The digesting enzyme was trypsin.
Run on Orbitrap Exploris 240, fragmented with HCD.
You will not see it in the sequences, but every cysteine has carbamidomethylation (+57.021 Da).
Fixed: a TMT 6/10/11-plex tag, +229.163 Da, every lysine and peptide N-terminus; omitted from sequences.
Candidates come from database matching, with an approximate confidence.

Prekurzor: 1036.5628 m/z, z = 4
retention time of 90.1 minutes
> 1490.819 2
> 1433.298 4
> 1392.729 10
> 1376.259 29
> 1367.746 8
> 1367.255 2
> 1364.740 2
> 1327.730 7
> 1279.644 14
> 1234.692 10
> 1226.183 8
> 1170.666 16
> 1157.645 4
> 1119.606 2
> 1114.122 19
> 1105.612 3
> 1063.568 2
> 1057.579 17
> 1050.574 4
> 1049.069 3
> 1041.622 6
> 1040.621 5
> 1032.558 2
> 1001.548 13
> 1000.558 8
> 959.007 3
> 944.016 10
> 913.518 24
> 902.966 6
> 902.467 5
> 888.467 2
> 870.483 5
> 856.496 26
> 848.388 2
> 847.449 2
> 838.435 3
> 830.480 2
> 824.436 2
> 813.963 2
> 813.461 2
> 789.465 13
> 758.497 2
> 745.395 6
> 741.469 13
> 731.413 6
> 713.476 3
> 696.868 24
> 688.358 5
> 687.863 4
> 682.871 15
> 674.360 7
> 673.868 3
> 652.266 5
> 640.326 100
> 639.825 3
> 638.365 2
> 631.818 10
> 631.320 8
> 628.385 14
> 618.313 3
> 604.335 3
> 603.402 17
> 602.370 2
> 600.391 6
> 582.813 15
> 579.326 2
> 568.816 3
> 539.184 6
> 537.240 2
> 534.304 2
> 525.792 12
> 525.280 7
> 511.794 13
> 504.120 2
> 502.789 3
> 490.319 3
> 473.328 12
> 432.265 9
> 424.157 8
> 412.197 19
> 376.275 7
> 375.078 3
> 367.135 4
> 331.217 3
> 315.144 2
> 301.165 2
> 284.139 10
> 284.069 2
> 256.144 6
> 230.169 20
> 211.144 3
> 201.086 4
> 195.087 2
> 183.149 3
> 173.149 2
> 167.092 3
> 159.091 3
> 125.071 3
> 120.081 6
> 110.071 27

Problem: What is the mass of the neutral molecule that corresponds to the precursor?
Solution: Taking the proton mass 1.00728 off the m/z and then multiplying by 4 gives 4142.222 Da.

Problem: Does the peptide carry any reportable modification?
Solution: None to report.

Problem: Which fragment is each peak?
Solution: 376.275 = y1; 490.319 = y2; 603.402 = y3; 789.465 = y5; 1001.548 = y7; 1157.645 = y8; 579.326 = y8^2+; 813.461 = y12^2+; 870.483 = y13^2+; 944.016 = y14^2+; 1000.558 = y15^2+; 1057.579 = y16^2+; 1114.122 = y17^2+; 1170.666 = y18^2+; 1234.692 = y19^2+; 1327.730 = y20^2+; 1376.259 = y21^2+; 331.217 = b1; 432.265 = b2; 628.385 = b4; 741.469 = b5; 856.496 = b6; 913.518 = b7; 1050.574 = b8; 525.792 = b8^2+; 582.813 = b9^2+; 1279.644 = b10; 640.326 = b10^2+; 1392.729 = b11; 696.868 = b11^2+; 745.395 = b12^2+; 838.435 = b13^2+; 902.467 = b14^2+; 959.007 = b15^2+; 1049.069 = y16-17^2+; 1105.612 = y17-17^2+; 1226.183 = y19-17^2+; 1367.255 = y21-18^2+; 1367.746 = y21-17^2+; 1032.558 = b8-18; 631.320 = b10-18^2+; 631.818 = b10-17^2+; 687.863 = b11-18^2+; 688.358 = b11-17^2+; 1063.568 = b17-18^2+; 600.391 = a4; 713.476 = a5; 1364.740 = a11; 167.092 = internal GH-28; 183.149 = internal LP-28; 195.087 = internal GH; 211.144 = internal LP; 256.144 = internal PW-28; 284.139 = internal PW; 315.144 = internal WQ; 367.135 = internal HND; 412.197 = internal PWQ; 424.157 = internal DGHN; 525.280 = internal LPWQ; 638.365 = internal PWQLL; 110.071 = H immonium; 120.081 = F immonium; 159.091 = W immonium; 230.169 = tag ion; 813.963 = y12^2+ isotope; 902.966 = b14^2+ isotope

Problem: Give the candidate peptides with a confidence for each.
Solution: TTPVIDGHNDLPWQLLNLFNNQLLRPDADLNK - 99%

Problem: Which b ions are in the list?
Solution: b1, b2, b4, b5, b6, b7, b8, b9, b10, b11, b12, b13, b14 and b15.

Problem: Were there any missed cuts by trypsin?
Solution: None.

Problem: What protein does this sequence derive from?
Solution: Dipeptidase 1 (Dpep1, P31428), residues 29 to 60.